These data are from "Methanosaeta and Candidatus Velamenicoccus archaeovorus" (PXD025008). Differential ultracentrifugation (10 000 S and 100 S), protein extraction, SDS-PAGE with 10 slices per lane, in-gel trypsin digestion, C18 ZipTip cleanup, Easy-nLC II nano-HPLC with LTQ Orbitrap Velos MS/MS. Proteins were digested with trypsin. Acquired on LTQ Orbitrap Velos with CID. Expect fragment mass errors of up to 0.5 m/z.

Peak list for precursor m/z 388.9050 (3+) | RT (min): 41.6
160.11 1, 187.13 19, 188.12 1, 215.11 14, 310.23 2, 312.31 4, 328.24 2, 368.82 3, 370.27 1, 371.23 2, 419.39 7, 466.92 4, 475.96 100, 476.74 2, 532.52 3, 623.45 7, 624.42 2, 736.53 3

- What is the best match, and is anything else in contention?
  TLITLPEHLK
Confidence: 0.99

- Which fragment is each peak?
  623.45 y5
312.31 y5(2+)
736.53 y6 +L
368.82 y6(2+)
419.39 y7(2+) +T
475.96 y8(2+) +I
532.52 y9(2+) +L
215.11 b2 +TL
328.24 b3 +I
466.92 y8-18(2+)
187.13 a2
624.42 y5 M+1

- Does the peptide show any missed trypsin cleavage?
  None.

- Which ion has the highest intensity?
  Assignment for m/z 475.96: y8(2+), i.e. the last 8 residues (ITLPEHLK), charge 2+.